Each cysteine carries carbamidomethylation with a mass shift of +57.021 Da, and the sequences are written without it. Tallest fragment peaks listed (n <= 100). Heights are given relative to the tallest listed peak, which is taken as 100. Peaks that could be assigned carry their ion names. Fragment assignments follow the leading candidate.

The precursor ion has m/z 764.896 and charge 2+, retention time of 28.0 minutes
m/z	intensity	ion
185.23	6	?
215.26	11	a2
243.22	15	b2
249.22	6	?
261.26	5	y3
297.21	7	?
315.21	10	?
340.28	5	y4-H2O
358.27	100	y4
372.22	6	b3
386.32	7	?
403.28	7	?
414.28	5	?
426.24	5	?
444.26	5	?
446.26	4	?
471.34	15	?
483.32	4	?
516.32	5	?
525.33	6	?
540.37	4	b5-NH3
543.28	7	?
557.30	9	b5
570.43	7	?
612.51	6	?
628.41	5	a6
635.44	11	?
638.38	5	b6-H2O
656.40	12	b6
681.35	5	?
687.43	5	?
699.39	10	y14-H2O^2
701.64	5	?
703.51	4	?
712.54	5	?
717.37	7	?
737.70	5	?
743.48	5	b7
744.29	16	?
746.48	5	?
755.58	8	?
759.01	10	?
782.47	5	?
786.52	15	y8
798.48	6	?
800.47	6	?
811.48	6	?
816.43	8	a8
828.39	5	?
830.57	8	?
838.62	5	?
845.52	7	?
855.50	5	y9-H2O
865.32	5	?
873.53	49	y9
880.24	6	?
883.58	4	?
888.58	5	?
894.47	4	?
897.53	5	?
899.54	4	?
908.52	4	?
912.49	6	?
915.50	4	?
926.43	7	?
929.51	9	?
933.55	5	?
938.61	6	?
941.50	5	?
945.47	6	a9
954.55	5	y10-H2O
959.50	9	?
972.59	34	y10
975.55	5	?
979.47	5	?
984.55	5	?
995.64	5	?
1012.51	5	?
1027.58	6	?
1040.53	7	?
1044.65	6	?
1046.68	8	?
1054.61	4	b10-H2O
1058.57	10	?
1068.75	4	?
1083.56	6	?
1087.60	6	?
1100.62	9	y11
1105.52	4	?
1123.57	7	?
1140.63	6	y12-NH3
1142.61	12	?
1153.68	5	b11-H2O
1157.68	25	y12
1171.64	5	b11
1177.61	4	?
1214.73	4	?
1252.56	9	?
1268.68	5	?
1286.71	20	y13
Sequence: IEEGQVSTEVVPGGK, almost certain
Molecular formula: C65H109N17O25; Calculated monoisotopic mass: 1527.7781 Da; Matched intensity: 46%; Bond coverage: 8 of 14; Measured neutral mass: 1527.777 Da; Order not shown by the fragments: I1-E2, T8-V11, G13-K15

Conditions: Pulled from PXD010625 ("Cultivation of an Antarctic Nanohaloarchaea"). Recorded for this sample: run type: fraction series; organism: Candidatus Nanohaloarchaeum antarcticus with Halorubrum lacusprofundi (enrichment co-culture); material: cells (whole cell protein extract); extract: SDS-PAGE gel slice, in-gel trypsin digest; fraction: gel slice below 52 kDa. Digested with trypsin. The experiment used Orbitrap Fusion Lumos as its mass spectrometer. Fragment m/z values are accurate only to about 0.5.